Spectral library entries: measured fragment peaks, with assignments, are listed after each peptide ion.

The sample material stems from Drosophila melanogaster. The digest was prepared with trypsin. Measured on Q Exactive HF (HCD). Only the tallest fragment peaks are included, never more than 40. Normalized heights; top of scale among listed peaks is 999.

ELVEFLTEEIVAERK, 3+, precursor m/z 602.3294
1671.843: 51
1187.666: 58 <y10>
1075.571: 93
1074.580: 203 <y9>
973.530: 119 <y8>
844.491: 138 <y7>
732.894: 55
715.452: 116 <y6>
667.872: 73 <y11^2+>
594.341: 70 <y10^2+>
585.372: 55
537.796: 71 <y9^2+>
506.333: 81
503.293: 156 <y4>
475.291: 67
473.235: 50
457.281: 307
429.286: 255
407.266: 632
389.229: 54
360.142: 62 <int. TEE>
344.197: 999
324.192: 62 <b3-H2O>
303.215: 48 <y2>
296.198: 45
277.119: 72
261.160: 65
260.197: 181
249.123: 79
243.134: 122 <b2>
233.165: 142
229.119: 119
216.123: 138
215.139: 317 <a2>
201.123: 77
197.129: 570
187.108: 78
169.134: 211
147.113: 146 <y1>
129.103: 72 <y1-H2O>
Assignment confidence: 99%